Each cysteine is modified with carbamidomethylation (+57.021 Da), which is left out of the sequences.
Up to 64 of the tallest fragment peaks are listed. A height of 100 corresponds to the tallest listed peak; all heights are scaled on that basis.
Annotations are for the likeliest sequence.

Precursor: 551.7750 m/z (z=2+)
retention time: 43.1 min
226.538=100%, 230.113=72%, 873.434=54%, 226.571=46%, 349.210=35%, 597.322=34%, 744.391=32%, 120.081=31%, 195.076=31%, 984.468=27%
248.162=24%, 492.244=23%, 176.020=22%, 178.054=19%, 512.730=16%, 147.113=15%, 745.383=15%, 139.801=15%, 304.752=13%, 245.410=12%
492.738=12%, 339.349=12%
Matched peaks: 147.113 y1 +K, 248.162 y2 +T, 349.210 y3 +T, 597.322 y5 +TF, 744.391 y6 +F, 873.434 y7 +E, 230.113 b2 +TQ, 984.468 y8-17, 492.244 y8-18^2, 492.738 y8-17^2, 120.081 imm. F
Proposed sequence: TQEFTFTTK (confident, 99%)
Chemical formula: C50H75N11O17
Monoisotopic mass: 1101.5342 Da
Bond coverage: 6 of 8
Species: Fervidobacterium gondwanense
Precursor neutral mass: 1101.535 Da
Residues the ladder does not order: T1-Q2, T5-F6

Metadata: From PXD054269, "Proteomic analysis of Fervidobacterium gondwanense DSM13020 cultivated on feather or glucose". The sample material stems from Fervidobacterium gondwanense DSM 13020. The protein sample was treated with trypsin for digestion. Run on Orbitrap Exploris 480.